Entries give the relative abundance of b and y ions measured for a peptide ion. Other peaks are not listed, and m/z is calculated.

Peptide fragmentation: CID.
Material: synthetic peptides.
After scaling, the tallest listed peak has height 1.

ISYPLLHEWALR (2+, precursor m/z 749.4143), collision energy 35
(288.20 0.02) (y2),(359.24 0.03) (y3),
(406.21 0.01) (y6²⁺),(461.24 0.03) (b4),
(462.76 0.03) (y7²⁺),(519.30 0.02) (y8²⁺),
(545.32 0.12) (y4),(567.82 1.00) (y9²⁺),
(574.32 0.02) (b5),(605.82 0.01) (b10²⁺),
(649.36 0.56) (y10²⁺),(674.36 0.17) (y5),
(687.41 0.03) (b6),(692.87 0.19) (y11²⁺),
(811.42 0.44) (y6),(824.47 0.05) (b7),
(924.51 0.17) (y7),(953.51 0.05) (b8),
(1037.59 0.07) (y8),(1134.64 0.33) (y9),
(1139.59 0.02) (b9),(1210.63 0.02) (b10),
(1297.71 0.02) (y10),(1323.71 0.03) (b11)

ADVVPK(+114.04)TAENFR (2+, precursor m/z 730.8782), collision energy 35
(286.14 0.06) (b3),(385.21 0.04) (b4),
(436.23 0.02) (y3),(538.78 1.00) (y8²⁺),
(565.27 0.02) (y4),(588.31 0.18) (y9²⁺),
(636.31 0.02) (y5),(637.85 0.03) (y10²⁺),
(737.36 0.04) (y6),(1076.55 0.34) (y8),
(1175.62 0.01) (y9)

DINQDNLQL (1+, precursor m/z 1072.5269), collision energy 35
(343.16 0.02) (b3),(471.22 0.08) (b4),
(487.29 0.03) (y4),(586.25 0.08) (b5),
(602.31 0.03) (y5),(700.29 0.12) (b6),
(730.37 0.08) (y6),(813.37 1.00) (b7),
(844.42 0.24) (y7),(941.43 0.77) (b8)

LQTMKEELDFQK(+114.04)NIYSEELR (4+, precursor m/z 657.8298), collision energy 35
(242.15 0.06) (b2),(288.20 0.03) (y2),
(317.16 0.01) (y5²⁺),(343.20 0.02) (b3),
(398.70 0.05) (y6²⁺),(417.25 0.04) (y3),
(455.24 0.02) (y7²⁺),(487.25 0.02) (b8²⁺),
(512.26 0.01) (y8²⁺),(514.26 0.02) (y11³⁺),
(535.94 0.05) (b12³⁺),(544.77 0.04) (b9²⁺),
(546.29 0.09) (y4),(573.95 0.03) (b13³⁺),
(590.30 0.02) (y13³⁺),(602.33 0.11) (b5),
(611.65 0.12) (b14³⁺),(618.30 0.03) (b10²⁺),
(633.32 0.34) (y5),(666.00 0.02) (b15³⁺),
(682.33 0.03) (b11²⁺),(695.01 0.03) (b16³⁺),
(697.36 0.04) (y10²⁺),(719.03 0.02) (y16³⁺),
(731.38 0.02) (b6),(762.71 0.04) (y17³⁺),
(770.89 0.05) (y11²⁺),(796.38 1.00) (y6),
(803.40 0.02) (b12²⁺),(828.40 0.09) (y12²⁺),
(839.08 0.02) (y19³⁺),(860.42 0.17) (b7),
(884.95 0.02) (y13²⁺),(909.47 0.03) (y7),
(916.96 0.18) (b14²⁺),(973.50 0.02) (b8),
(998.50 0.02) (b15²⁺),(1023.51 0.01) (y8),
(1088.53 0.01) (b9)

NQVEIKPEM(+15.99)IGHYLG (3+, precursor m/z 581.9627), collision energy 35
(243.11 0.11) (b2),(342.18 0.07) (b3),
(471.22 0.03) (b4),(516.74 0.02) (y9²⁺),
(543.27 0.06) (b9²⁺),(546.27 0.03) (y5),
(599.81 0.01) (b10²⁺),(637.33 0.12) (y11²⁺),
(659.35 0.01) (y6),(696.85 0.01) (b12²⁺),
(701.86 0.43) (y12²⁺),(751.39 1.00) (y13²⁺),
(778.38 0.04) (b13²⁺),(806.39 0.01) (y7),
(1032.48 0.02) (y9)

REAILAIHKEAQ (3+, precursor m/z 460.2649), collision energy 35
(147.08 0.10) (y1),(218.11 0.04) (y2),
(286.15 0.02) (b2),(292.18 0.05) (b5²⁺),
(306.66 0.62) (y5²⁺),(327.70 0.08) (b6²⁺),
(347.16 0.04) (y3),(357.19 0.10) (b3),
(363.20 0.37) (y6²⁺),(384.24 0.09) (b7²⁺),
(398.72 0.22) (y7²⁺),(452.77 0.17) (b8²⁺),
(455.26 0.05) (y8²⁺),(470.27 0.55) (b4),
(475.25 0.32) (y4),(511.80 0.02) (y9²⁺),
(516.82 0.16) (b9²⁺),(547.32 0.05) (y10²⁺),
(581.34 0.46) (b10²⁺),(583.36 0.59) (b5),
(611.84 0.02) (y11²⁺),(612.31 1.00) (y5),
(616.86 0.61) (b11²⁺),(654.39 0.86) (b6),
(725.39 0.19) (y6),(767.48 0.41) (b7),
(796.43 0.12) (y7),(904.54 0.04) (b8),
(909.52 0.01) (y8)

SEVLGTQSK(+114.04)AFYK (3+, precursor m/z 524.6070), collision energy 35
(217.08 0.16) (b2),(310.18 0.02) (y2),
(316.15 0.10) (b3),(385.71 0.01) (y5²⁺),
(429.23 0.10) (b4),(457.24 0.05) (y3),
(486.26 0.06) (b5),(493.26 0.03) (y7²⁺),
(543.78 0.02) (y8²⁺),(558.29 0.02) (b10²⁺),
(572.29 0.37) (y9²⁺),(628.84 0.27) (y10²⁺),
(678.37 1.00) (y11²⁺),(713.35 0.04) (b12²⁺),
(715.36 0.02) (b7),(742.89 0.02) (y12²⁺),
(857.45 0.02) (y6)